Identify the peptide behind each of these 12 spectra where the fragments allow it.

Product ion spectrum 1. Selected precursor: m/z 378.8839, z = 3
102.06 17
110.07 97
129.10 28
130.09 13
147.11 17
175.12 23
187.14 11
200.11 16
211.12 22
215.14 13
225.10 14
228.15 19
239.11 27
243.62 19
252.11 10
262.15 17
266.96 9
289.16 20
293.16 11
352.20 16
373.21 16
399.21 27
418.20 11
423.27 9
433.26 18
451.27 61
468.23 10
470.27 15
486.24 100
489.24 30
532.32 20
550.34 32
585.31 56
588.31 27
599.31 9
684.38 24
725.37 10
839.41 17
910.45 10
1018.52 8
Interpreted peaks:
  175.12 y1+
  262.15 y2+
  399.21 y3+
  200.11 y3++
  486.24 y4+
  243.62 y4++
  585.31 y5+
  293.16 y5++
  684.38 y6+
  239.11 b2+
  352.20 b3+
  451.27 b4+
  550.34 b5+
  468.23 y4-H2O+
  433.26 b4-H2O+
  532.32 b5-H2O+
  211.12 a2+
  423.27 a4+
  373.21 prec-NH3+++
  187.14 internal TL-CO
  215.14 internal TL
  225.10 internal SH
  110.07 immonium H
Plausible peptides:
  HTLVVVSHSR, 99%
Formula: C49H83N17O14
Precursor error: -0.6 ppm
Taxon: Trypanosoma brucei

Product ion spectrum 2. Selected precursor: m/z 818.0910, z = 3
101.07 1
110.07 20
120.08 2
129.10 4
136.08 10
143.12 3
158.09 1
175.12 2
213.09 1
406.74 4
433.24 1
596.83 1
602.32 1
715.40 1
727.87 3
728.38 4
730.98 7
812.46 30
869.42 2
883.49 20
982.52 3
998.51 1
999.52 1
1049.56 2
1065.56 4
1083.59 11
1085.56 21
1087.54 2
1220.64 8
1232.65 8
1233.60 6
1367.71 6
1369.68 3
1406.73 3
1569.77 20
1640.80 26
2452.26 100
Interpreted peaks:
  175.12 y1+
  715.40 y6+
  812.46 y7+
  406.74 y7++
  883.49 y8+
  1569.77 b13+
  1640.80 b14+
  869.42 b15++
  158.09 y1-NH3+
  1367.71 y12-NH3+
  2452.26 prec+
  101.07 immonium Q
  110.07 immonium H
Plausible peptides:
  HVIM(+15.99)KSDLQDTREAPQEVLAR, 60%

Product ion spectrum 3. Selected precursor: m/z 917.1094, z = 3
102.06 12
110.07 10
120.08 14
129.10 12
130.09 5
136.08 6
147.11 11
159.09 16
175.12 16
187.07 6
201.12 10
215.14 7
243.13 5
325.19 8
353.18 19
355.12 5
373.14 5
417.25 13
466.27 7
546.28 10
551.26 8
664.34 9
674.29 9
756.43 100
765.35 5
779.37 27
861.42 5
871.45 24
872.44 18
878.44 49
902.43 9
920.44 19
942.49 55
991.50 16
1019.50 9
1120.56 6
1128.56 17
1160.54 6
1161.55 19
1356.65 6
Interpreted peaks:
  175.12 y1+
  417.25 y3+
  546.28 y4+
  756.43 y6+
  871.45 y7+
  942.49 y8+
  1128.56 y9+
  1356.65 y11+
  674.29 b7+
  920.44 b9+
  1019.50 b10+
  902.43 b9-H2O+
  991.50 a10+
  187.07 internal GE
  215.14 internal IE-CO
  243.13 internal IE
  102.06 immonium E
  120.08 immonium F
  159.09 immonium W
Plausible peptides:
  VSGEATEVFVVGSMNNWADPIELER, 90%
Formula: C120H185N31O41S
Precursor error: -0.0 ppm
Taxon: Trypanosoma brucei

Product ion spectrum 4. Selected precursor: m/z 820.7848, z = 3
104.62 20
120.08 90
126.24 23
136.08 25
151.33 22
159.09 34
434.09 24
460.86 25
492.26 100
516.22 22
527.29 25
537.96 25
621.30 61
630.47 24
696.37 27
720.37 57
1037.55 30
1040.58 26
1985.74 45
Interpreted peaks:
  492.26 y4+
  621.30 y5+
  720.37 y6+
  1037.55 y9+
  120.08 immonium F
  136.08 immonium Y
Plausible peptides:
  ISVPTLSVTPTVLDFGLVEPGYR, 60%

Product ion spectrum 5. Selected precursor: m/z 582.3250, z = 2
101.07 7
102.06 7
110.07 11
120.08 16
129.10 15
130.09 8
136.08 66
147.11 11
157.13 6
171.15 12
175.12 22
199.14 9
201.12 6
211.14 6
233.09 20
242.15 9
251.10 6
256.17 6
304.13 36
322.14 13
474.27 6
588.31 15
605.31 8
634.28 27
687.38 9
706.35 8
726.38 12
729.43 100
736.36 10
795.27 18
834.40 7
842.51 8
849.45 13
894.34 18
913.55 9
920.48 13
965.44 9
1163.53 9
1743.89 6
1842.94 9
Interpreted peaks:
  175.12 y1+
  729.43 y7+
  842.51 y8+
  913.55 y9+
  251.10 b2+
  322.14 b3+
  233.09 b2-H2O+
  304.13 b3-H2O+
  201.12 internal TV
  211.14 internal LP
  136.08 immonium Y
Plausible peptides:
  YSALPTVSGLR, 90%
Formula: C52H86N14O16
Precursor error: +0.7 ppm
Taxon: Trypanosoma brucei

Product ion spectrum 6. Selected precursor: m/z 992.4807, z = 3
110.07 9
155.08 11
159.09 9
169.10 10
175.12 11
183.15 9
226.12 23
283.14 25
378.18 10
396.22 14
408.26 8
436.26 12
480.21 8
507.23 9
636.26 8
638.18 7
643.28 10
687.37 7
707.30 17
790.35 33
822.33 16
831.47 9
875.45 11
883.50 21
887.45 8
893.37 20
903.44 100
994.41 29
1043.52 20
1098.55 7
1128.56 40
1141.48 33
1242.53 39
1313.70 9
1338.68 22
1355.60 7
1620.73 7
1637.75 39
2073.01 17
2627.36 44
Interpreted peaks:
  378.18 y3+
  507.23 y4+
  636.26 y5+
  707.30 y6+
  822.33 y7+
  893.37 y8+
  994.41 y9+
  1141.48 y10+
  1242.53 y11+
  1355.60 y12+
  1637.75 y15+
  2073.01 y20+
  480.21 b4+
  643.28 b5+
  790.35 b6+
  903.44 b7+
  1128.56 b10+
  1338.68 b12+
  1620.73 y15-NH3+
  155.08 internal PG
  169.10 internal AP
  226.12 internal PGA
  283.14 internal PAN
  396.22 internal LPAN
  436.26 internal PGAPL
  110.07 immonium H
Plausible peptides:
  HENVYFLPGAPLPANLTFTADAEEC(+57.02)AK, 99%
Formula: C134H199N33O42S
Precursor error: +1.1 ppm
Taxon: Trypanosoma brucei

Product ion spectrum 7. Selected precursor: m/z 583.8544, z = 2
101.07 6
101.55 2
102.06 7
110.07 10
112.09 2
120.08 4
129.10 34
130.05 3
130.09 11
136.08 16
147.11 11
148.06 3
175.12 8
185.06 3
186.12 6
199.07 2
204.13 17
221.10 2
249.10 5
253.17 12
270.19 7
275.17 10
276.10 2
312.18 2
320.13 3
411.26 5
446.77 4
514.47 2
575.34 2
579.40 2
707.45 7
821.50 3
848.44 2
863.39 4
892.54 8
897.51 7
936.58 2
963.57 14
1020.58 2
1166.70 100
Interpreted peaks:
  147.11 y1+
  204.13 y2+
  275.17 y3+
  897.51 y9+
  270.19 b2+
  579.40 b5+
  707.45 b6+
  821.50 b7+
  411.26 b7++
  892.54 b8+
  446.77 b8++
  963.57 b9+
  1020.58 b10+
  129.10 y1-H2O+
  130.09 y1-NH3+
  186.12 y2-H2O+
  253.17 b2-NH3+
  575.34 prec-NH3++
  1166.70 prec+
  101.07 immonium Q
  112.09 immonium R-NH3
Plausible peptides:
  IRPVLQNAAGK, 99%
Formula: C51H91N17O14
Precursor error: +0.9 ppm
Taxon: Trypanosoma brucei

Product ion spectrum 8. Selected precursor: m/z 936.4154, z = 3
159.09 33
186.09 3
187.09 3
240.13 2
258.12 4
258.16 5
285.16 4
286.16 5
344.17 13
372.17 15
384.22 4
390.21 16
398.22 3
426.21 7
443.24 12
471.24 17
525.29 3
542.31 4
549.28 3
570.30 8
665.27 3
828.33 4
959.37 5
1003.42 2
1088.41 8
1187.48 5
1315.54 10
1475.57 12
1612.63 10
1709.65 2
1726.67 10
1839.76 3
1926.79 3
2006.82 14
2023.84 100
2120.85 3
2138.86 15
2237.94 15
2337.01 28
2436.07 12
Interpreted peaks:
  390.21 y4+
  665.27 y6+
  828.33 y7+
  959.37 y8+
  1088.41 y9+
  1187.48 y10+
  1315.54 y12+
  1475.57 y13+
  1612.63 y14+
  1726.67 y15+
  1839.76 y16+
  1926.79 y17+
  2023.84 y18+
  2138.86 y19+
  2237.94 y20+
  2337.01 y21+
  2436.07 y22+
  186.09 b3+
  372.17 b4+
  471.24 b5+
  570.30 b6+
  1709.65 y15-NH3+
  2006.82 y18-NH3+
  1003.42 y18-H2O++
  2120.85 y19-H2O+
  344.17 a4+
  443.24 a5+
  542.31 a6+
  258.12 internal AW
  258.16 internal WV-CO
  286.16 internal WV
  549.28 internal PSINH
  159.09 immonium W
Plausible peptides:
  GGAWVVVDPSINHC(+57.02)GAVEMYC(+57.02)DGSAR, 99%
Formula: C118H179N35O39S3
Precursor error: -0.6 ppm
Taxon: Trypanosoma brucei

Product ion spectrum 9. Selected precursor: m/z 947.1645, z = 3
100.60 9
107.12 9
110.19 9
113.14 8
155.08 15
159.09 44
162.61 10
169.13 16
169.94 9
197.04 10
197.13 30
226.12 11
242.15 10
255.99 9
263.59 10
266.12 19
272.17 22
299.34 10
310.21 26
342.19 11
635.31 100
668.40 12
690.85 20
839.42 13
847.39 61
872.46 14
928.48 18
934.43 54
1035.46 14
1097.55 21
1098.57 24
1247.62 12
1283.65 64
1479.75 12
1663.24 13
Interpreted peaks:
  635.31 y5+
  847.39 y7+
  934.43 y8+
  1035.46 y9+
  1247.62 y11+
  1098.57 y20++
  266.12 b2+
  872.46 b8+
  1097.55 b11+
  1283.65 b12+
  690.85 b13++
  1479.75 b14+
  155.08 internal PG
  197.13 internal PV
  226.12 internal QP
  159.09 immonium W
Plausible peptides:
  HQPIPADLPGAWPVIVLTSPDPNNYK, 90%
Formula: C132H199N33O37
Precursor error: +0.4 ppm

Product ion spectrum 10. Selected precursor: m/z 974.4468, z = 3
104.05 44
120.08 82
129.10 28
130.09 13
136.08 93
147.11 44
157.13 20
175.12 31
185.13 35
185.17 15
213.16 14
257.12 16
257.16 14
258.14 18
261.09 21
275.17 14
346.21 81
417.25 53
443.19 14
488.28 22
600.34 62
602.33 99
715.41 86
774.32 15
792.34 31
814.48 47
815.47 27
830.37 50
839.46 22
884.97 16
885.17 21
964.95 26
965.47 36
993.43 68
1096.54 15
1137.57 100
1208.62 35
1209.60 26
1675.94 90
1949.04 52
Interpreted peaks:
  147.11 y1+
  275.17 y2+
  346.21 y3+
  417.25 y4+
  488.28 y5+
  602.33 y6+
  715.41 y7+
  814.48 y8+
  1137.57 y10+
  1208.62 y11+
  964.95 y19++
  185.13 b2+
  830.37 b8+
  993.43 b9+
  129.10 y1-H2O+
  130.09 y1-NH3+
  257.16 y2-H2O+
  258.14 y2-NH3+
  157.13 a2+
  185.17 internal VL-CO
  213.16 internal VL
  257.12 internal QGA
  261.09 internal ME
  443.19 internal PGSGGS
  104.05 immonium M
  120.08 immonium F
  136.08 immonium Y
Plausible peptides:
  AIMEQGAEYPGSGGSMFAYC(+57.02)VLNAAAQK, 90%
Formula: C126H193N33O41S3
Precursor error: -0.3 ppm

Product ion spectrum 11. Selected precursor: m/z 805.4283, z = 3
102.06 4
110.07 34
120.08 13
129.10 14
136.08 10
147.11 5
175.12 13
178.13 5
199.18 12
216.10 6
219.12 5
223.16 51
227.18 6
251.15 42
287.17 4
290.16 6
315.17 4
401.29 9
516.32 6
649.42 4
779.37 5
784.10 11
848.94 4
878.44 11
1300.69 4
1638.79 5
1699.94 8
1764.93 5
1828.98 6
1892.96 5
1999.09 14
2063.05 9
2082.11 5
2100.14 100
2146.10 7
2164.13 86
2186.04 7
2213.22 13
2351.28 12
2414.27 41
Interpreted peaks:
  175.12 y1+
  401.29 y3+
  516.32 y4+
  1892.96 y17+
  2164.13 y20+
  251.15 b2+
  1300.69 y12-NH3+
  1699.94 y16-CH4SO+
  1828.98 y17-CH4SO+
  1999.09 y19-CH4SO+
  2100.14 y20-CH4SO+
  2146.10 y20-H2O+
  2213.22 y21-CH4SO+
  223.16 a2+
  784.10 prec-CH4SO+++
  2414.27 prec+
  199.18 internal IL-CO
  216.10 internal TGG
  227.18 internal IL
  102.06 immonium E
  110.07 immonium H
Plausible peptides:
  HITGLEVM(+15.99)VTTGGTTLRDDILR, 90%
Formula: C102H176N30O35S
Precursor error: -0.2 ppm
Taxon: Trypanosoma brucei

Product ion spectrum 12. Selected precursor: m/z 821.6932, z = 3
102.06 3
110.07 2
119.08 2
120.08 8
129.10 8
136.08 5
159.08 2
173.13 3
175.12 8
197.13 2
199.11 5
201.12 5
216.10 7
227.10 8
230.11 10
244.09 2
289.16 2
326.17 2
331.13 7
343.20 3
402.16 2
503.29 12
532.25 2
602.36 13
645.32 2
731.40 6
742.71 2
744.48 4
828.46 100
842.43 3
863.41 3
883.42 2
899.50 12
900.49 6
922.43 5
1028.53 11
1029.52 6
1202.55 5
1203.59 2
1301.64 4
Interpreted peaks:
  175.12 y1+
  289.16 y2+
  503.29 y4+
  602.36 y5+
  731.40 y6+
  828.46 y7+
  899.50 y8+
  1028.53 y9+
  216.10 b2+
  331.13 b3+
  402.16 b4+
  173.13 internal VT-CO
  199.11 internal PE-CO
  201.12 internal VT
  227.10 internal PE
  244.09 internal NE
  326.17 internal PEV
  102.06 immonium E
  120.08 immonium F
Plausible peptides:
  TNDAGGDGEGGFNNEEAPEVTLNR, 90%
Formula: C99H151N31O43
Precursor error: -0.2 ppm
Taxon: Trypanosoma brucei

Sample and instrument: In terms of species, the sample is from Trypanosoma brucei. BioID streptavidin enrichment; short SDS-PAGE single band, reduction, alkylation, in-gel trypsin digest; nanoLC C18 108 min gradient on Q Exactive, positive mode, top-12 data-dependent HCD. Digestion enzyme: trypsin. Instrument | Q Exactive. Fragments with a clear isotope pattern were recalculated as singly charged ions.